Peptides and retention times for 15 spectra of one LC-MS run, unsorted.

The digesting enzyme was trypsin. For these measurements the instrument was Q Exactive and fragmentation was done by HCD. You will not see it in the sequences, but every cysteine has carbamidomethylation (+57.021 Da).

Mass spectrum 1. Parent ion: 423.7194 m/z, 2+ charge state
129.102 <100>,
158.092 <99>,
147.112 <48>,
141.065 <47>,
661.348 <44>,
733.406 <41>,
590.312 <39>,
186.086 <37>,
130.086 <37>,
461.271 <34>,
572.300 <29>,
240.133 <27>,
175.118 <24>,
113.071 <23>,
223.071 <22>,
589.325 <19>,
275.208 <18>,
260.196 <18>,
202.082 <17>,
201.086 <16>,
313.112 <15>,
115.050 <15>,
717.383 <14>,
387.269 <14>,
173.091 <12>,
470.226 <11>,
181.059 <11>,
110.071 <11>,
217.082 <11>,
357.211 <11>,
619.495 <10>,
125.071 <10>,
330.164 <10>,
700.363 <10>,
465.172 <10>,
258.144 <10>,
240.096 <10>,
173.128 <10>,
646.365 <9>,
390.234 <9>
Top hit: NAAESNLK
Match confidence: very high, 99%
Peak labels:
129.102	y1-H2O
158.092	a2
147.112	y1
661.348	y6
590.312	y5
186.086	b2
130.086	y1-NH3
461.271	y4
572.300	y5-H2O
260.196	y2
202.082	internal SN
201.086	internal AE
173.091	internal AE-CO
217.082	internal ES
357.211	y3-NH3
240.096	b3-NH3
RT (min): 7.4

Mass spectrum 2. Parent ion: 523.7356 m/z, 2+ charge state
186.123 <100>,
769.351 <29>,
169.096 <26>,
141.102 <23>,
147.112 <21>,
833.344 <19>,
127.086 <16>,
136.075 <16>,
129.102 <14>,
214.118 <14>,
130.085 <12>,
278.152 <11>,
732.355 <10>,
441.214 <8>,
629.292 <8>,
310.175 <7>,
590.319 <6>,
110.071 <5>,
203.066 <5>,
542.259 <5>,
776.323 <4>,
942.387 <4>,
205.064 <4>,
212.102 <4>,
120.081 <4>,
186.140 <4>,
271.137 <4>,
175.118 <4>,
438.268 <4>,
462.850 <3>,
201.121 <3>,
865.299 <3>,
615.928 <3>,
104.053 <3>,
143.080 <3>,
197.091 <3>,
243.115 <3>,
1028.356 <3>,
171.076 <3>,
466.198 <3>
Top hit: NVGM(ox)STYMK
Match confidence: very high, 99%
Peak labels:
186.123	a2
769.351	y7-CH4SO
147.112	y1
833.344	y7
136.075	Imm-Y
129.102	y1-H2O
214.118	b2
130.085	y1-NH3
278.152	y2
441.214	y3
629.292	y5
542.259	y4
776.323	y6
205.064	internal GM(ox)
271.137	b3
104.053	Imm-M
197.091	b2-NH3
RT (min): 22.8

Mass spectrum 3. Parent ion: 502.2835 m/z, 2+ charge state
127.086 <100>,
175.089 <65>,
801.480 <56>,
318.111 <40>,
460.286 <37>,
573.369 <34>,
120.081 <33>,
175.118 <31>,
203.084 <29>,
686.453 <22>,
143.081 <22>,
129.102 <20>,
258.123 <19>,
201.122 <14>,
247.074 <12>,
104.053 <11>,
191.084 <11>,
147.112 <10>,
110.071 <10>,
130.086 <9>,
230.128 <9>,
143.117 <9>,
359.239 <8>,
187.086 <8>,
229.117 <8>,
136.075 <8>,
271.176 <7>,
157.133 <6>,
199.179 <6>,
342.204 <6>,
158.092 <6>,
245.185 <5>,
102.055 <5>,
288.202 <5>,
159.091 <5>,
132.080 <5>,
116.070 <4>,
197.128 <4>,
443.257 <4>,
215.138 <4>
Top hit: AMDLLTALR
Match confidence: very high, 99%
Peak labels:
175.089	a2
801.480	y7
318.111	b3
460.286	y4
573.369	y5
175.118	y1
203.084	b2
686.453	y6
201.122	internal DL-CO
247.074	internal MD
104.053	Imm-M
359.239	y3
229.117	internal DL
271.176	y2-NH3
342.204	internal DLL
158.092	y1-NH3
288.202	y2
197.128	internal LT-H2O
443.257	y4-NH3
215.138	internal LT
RT (min): 108.7

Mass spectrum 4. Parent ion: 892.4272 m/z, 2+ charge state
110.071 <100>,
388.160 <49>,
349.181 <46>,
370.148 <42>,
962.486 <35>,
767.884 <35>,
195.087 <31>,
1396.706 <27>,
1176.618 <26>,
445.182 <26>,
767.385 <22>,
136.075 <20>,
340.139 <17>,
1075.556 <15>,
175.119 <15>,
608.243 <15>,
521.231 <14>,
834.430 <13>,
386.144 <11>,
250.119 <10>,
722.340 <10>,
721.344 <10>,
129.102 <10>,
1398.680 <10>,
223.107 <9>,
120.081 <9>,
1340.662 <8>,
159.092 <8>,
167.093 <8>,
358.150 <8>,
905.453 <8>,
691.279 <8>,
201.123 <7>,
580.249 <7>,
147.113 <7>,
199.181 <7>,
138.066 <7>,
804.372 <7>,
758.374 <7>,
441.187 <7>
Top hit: SYHGYTLGALSIGDSSR
Match confidence: very high, 99%
Peak labels:
110.071	Imm-H
388.160	b3
349.181	y3
370.148	b3-H2O
962.486	y10
767.884	y15++ isotope
195.087	internal HG
1396.706	y14
1176.618	y12
445.182	b4
767.385	y15++
136.075	Imm-Y
1075.556	y11
175.119	y1
608.243	b5
521.231	y5
834.430	y8
721.344	y7
223.107	a2
167.093	internal HG-CO
358.150	internal YHG
691.279	b6-H2O
201.123	internal LS
580.249	a5
804.372	b7-H2O
758.374	y15-H2O++
RT (min): 86.6

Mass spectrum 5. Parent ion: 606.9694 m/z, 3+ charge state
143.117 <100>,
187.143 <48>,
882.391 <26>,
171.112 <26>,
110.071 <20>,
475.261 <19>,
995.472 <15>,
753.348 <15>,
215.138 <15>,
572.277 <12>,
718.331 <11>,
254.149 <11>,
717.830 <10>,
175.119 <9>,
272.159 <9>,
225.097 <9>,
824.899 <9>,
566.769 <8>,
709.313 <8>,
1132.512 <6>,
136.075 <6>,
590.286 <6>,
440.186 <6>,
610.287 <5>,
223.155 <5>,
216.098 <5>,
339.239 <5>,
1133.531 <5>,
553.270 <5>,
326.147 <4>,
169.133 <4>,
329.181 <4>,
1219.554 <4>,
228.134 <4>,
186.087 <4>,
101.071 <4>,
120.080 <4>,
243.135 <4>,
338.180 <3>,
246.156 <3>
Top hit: GITINTSHIEYDTQAR
Match confidence: very high, 99%
Peak labels:
143.117	a2
187.143	internal IT-CO
882.391	y7
171.112	b2
110.071	Imm-H
475.261	y4
995.472	y8
753.348	y6
215.138	internal IT
572.277	y5-H2O
718.331	y12++ isotope
254.149	b3-H2O
717.830	y12++
175.119	y1
272.159	b3
225.097	internal SH
824.899	y14++
566.769	y9++
709.313	y12-NH3++
136.075	Imm-Y
590.286	y5
440.186	internal NTSH
610.287	y10++
216.098	internal NT
326.147	internal TSH
329.181	internal TIN
1219.554	y10
228.134	internal IN
101.071	Imm-Q
243.135	internal IE
338.180	internal SHI
246.156	y2
RT (min): 68.1

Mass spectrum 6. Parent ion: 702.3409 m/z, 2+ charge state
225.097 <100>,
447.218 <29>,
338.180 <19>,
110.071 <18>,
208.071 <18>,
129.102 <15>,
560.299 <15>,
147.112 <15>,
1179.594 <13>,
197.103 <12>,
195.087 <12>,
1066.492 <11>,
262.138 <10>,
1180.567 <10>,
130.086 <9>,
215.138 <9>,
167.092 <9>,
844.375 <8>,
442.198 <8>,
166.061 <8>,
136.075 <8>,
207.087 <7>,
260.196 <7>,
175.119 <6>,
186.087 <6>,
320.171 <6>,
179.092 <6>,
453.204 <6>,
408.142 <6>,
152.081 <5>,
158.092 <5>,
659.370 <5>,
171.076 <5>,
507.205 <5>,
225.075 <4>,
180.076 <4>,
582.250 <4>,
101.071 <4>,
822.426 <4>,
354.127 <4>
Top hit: SHLDEYVIGQDK
Match confidence: very high, 99%
Peak labels:
225.097	b2
447.218	y4
338.180	b3
110.071	Imm-H
129.102	y1-H2O
560.299	y5
147.112	y1
1179.594	y10
197.103	a2
1066.492	y9
262.138	y2
130.086	y1-NH3
844.375	b7
136.075	Imm-Y
207.087	b2-H2O
186.087	internal GQ
320.171	b3-H2O
453.204	b4
158.092	internal GQ-CO
659.370	y6
507.205	internal DEYV
582.250	b5
101.071	Imm-Q
822.426	y7
RT (min): 53.5

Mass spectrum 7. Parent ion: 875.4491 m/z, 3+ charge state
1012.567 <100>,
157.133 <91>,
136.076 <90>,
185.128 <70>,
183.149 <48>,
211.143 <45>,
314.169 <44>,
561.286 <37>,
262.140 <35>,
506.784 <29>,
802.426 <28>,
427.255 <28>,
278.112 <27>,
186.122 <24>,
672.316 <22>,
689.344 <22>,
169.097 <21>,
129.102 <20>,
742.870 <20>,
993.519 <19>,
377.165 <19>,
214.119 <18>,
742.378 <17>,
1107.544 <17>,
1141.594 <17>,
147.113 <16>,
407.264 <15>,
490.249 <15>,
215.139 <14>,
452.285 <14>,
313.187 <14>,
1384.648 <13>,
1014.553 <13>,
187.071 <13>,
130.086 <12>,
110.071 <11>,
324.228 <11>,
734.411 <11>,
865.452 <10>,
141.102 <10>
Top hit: AIELLGHMQGGYNVEPLIQALDDK
Match confidence: very high, 99%
Peak labels:
1012.567	y9
157.133	a2
136.076	Imm-Y
185.128	b2
183.149	internal PL-CO
211.143	internal PL
314.169	b3
561.286	y5
262.140	y2
506.784	y9++
802.426	y7
427.255	b4
278.112	internal YN
186.122	internal NV-CO
672.316	y6-NH3
689.344	y6
129.102	y1-H2O
993.519	b9
377.165	y3
214.119	internal NV
742.378	b14++
1107.544	b11
1141.594	y10
147.113	y1
490.249	y4
452.285	internal PLIQ
313.187	internal IQA
1384.648	b13
130.086	y1-NH3
110.071	Imm-H
324.228	internal PLI
734.411	b7
865.452	b8
RT (min): 149.4

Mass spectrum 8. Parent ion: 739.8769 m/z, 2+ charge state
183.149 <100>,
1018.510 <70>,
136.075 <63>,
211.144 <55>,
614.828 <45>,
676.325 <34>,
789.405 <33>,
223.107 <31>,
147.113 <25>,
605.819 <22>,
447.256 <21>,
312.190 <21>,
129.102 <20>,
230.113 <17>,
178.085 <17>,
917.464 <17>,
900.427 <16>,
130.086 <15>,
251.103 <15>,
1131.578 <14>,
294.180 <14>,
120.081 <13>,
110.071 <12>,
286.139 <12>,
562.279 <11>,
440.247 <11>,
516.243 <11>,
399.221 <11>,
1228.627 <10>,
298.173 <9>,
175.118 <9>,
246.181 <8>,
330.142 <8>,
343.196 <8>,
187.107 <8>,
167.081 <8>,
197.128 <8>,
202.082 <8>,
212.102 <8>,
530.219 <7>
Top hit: YSPLTQINDSNVK
Match confidence: very high, 99%
Peak labels:
183.149	internal PL-CO
1018.510	y9
136.075	Imm-Y
211.144	internal PL
614.828	y11++
676.325	y6
789.405	y7
223.107	a2
147.113	y1
605.819	y11-H2O++
447.256	y4
312.190	internal PLT
129.102	y1-H2O
230.113	internal TQ
917.464	b8
900.427	y8-NH3
130.086	y1-NH3
251.103	b2
294.180	internal PLT-H2O
562.279	b5
440.247	internal PLTQ
399.221	internal SPLT
298.173	internal SPL
246.181	y2
330.142	b3-H2O
343.196	y3-NH3
202.082	internal SN
212.102	internal TQ-H2O
RT (min): 66.9

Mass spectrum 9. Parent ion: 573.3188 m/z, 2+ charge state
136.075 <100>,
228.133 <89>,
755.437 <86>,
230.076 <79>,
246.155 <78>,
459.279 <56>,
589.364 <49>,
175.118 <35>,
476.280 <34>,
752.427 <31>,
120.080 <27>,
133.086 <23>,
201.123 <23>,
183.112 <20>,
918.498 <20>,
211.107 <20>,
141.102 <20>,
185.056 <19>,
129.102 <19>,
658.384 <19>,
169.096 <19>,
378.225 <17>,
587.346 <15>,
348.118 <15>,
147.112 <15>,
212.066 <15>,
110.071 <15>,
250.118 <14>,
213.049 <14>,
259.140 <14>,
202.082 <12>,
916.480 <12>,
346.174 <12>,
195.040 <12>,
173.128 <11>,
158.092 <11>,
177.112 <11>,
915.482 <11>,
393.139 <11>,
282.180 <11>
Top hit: INYPALIDAR
Match confidence: very high, 99%
Peak labels:
136.075	Imm-Y
228.133	b2
755.437	y7
246.155	y2
175.118	y1
918.498	y8
211.107	b2-NH3
141.102	internal PA-CO
658.384	y6
169.096	internal PA
378.225	y7++
587.346	y5
158.092	y1-NH3
282.180	internal PAL
RT (min): 86.0

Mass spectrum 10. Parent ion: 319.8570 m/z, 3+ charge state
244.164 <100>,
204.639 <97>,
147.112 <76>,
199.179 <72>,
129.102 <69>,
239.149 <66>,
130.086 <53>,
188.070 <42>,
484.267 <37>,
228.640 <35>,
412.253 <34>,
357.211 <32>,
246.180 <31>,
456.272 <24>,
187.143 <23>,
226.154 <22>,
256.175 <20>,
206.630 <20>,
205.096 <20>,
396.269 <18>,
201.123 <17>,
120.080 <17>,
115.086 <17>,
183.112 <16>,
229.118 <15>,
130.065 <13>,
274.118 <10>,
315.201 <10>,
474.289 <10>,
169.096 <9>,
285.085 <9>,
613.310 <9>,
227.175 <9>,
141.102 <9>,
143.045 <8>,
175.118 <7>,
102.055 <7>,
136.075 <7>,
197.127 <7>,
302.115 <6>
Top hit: VRPMVEVK
Match confidence: very high, 99%
Peak labels:
147.112	y1
129.102	y1-H2O
239.149	b2-NH3
130.086	y1-NH3
484.267	b4
228.640	y4-H2O++
357.211	y3-H2O
246.180	y2
456.272	a4
256.175	b2
120.080	b2-NH3++
474.289	y4
102.055	Imm-E
RT (min): 24.0

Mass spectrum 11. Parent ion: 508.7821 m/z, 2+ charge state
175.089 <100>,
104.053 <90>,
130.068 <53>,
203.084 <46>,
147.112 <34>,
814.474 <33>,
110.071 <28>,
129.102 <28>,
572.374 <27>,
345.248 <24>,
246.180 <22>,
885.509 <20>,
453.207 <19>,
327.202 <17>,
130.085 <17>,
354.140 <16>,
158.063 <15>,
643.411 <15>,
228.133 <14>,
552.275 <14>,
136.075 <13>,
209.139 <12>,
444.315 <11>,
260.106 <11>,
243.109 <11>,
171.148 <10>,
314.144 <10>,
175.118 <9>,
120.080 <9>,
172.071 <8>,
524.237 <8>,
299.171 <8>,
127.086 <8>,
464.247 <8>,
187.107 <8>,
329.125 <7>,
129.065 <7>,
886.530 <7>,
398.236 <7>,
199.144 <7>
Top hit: MAGNAGAVVVK
Match confidence: very high, 99%
Peak labels:
175.089	a2
104.053	Imm-M
203.084	b2
147.112	y1
814.474	y9
129.102	y1-H2O
572.374	y6
345.248	y3
246.180	y2
885.509	y10
327.202	internal GAVV
130.085	y1-NH3
643.411	y7
228.133	internal GAV
444.315	y4
260.106	b3
243.109	internal AGN
171.148	internal VV-CO
314.144	internal AGNA
172.071	internal GN
299.171	internal AGAV
129.065	internal AG
199.144	internal VV
RT (min): 28.9

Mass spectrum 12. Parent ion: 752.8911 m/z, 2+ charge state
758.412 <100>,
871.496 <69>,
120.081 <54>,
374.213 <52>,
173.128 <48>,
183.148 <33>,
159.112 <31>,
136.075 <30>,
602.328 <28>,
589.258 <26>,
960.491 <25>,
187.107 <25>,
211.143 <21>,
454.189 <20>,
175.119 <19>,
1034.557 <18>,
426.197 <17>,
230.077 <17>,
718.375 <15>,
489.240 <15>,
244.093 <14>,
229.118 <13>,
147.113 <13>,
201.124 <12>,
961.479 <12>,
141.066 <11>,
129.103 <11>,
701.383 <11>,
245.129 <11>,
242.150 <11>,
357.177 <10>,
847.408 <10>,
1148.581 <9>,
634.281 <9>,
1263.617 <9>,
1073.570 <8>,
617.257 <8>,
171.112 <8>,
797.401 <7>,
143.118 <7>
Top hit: AGLDNYLGVLDAQR
Match confidence: very high, 99%
Peak labels:
758.412	y7
871.496	y8
374.213	y3
136.075	Imm-Y
602.328	y5
454.189	b5-NH3
175.119	y1
1034.557	y9
230.077	internal DN
489.240	y4
229.118	internal LD
201.124	internal LD-CO
701.383	y6
242.150	b3
357.177	b4
634.281	b6
1263.617	y11
617.257	b6-NH3
171.112	internal GL
143.118	internal GL-CO
RT (min): 120.0

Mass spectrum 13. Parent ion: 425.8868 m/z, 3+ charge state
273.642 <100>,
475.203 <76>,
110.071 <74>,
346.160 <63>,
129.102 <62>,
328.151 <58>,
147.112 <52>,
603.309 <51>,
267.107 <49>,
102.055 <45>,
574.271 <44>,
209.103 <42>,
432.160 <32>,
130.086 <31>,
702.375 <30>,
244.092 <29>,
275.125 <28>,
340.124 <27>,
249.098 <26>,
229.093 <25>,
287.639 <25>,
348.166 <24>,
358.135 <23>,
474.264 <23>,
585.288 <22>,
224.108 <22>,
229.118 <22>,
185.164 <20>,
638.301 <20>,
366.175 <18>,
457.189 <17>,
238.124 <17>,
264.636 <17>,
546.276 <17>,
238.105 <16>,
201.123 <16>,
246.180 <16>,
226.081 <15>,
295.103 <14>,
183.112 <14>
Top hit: AHHEVVENNVK
Match confidence: very high, 99%
Peak labels:
475.203	b4
110.071	Imm-H
346.160	b3
129.102	y1-H2O
328.151	b3-H2O
147.112	y1
603.309	y5
267.107	internal HE
102.055	Imm-E
574.271	b5
209.103	b2
130.086	y1-NH3
702.375	y6
244.092	internal EN
275.125	internal HH
340.124	internal ENN-H2O
249.098	internal HE-H2O
229.093	internal NN
287.639	b5++
348.166	internal HEV-H2O
358.135	internal ENN
474.264	y4
229.118	internal EV
366.175	internal HEV
457.189	b4-H2O
546.276	a5
238.105	b4++
201.123	internal EV-CO
246.180	y2
226.081	internal EN-H2O
RT (min): 7.1

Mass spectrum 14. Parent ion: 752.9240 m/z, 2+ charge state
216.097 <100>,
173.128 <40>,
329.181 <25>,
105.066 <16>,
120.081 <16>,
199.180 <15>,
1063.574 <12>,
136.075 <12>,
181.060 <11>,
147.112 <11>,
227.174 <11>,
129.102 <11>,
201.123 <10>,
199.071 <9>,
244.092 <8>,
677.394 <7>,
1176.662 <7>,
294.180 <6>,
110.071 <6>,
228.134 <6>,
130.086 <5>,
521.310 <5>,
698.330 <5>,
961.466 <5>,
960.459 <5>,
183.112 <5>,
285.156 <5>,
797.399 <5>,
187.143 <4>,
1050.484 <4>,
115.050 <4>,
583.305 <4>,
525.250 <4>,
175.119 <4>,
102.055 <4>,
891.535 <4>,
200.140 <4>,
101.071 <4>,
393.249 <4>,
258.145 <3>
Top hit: SQILGDTLGVQVFK
Match confidence: very high, 99%
Peak labels:
216.097	b2
329.181	b3
120.081	Imm-F
199.180	internal IL-CO
1063.574	y10
147.112	y1
227.174	internal IL
129.102	y1-H2O
199.071	b2-NH3
677.394	y6
1176.662	y11
294.180	y2
228.134	internal VQ
130.086	y1-NH3
521.310	y4
698.330	b7-NH3
285.156	internal GVQ
891.535	y8
200.140	internal VQ-CO
101.071	Imm-Q
393.249	y3
RT (min): 115.0

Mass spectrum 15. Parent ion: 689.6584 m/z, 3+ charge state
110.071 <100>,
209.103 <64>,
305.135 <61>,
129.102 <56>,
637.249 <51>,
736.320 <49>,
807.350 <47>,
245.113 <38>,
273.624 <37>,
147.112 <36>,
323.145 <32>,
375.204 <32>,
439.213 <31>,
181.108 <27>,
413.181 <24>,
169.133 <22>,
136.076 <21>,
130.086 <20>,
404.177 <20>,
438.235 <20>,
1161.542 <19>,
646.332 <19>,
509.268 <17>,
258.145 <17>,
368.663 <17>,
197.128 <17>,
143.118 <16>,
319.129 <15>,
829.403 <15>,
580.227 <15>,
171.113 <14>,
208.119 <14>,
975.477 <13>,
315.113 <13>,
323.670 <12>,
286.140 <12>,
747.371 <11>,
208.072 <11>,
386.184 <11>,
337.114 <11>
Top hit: HANPCGVAVDADLTHAYQK
Match confidence: very high, 99%
Peak labels:
110.071	Imm-H
209.103	b2
305.135	b3-H2O
129.102	y1-H2O
637.249	b6
736.320	b7
807.350	b8
147.112	y1
323.145	b3
181.108	a2
136.076	Imm-Y
130.086	y1-NH3
404.177	b8++
438.235	y3
1161.542	y10
646.332	y5
509.268	y4
258.145	y2-NH3
368.663	b7++
143.118	internal VA-CO
319.129	b6++
580.227	b5
171.113	internal VA
975.477	y8
315.113	internal PCG
323.670	y5++
286.140	internal AVD
747.371	y6
RT (min): 59.7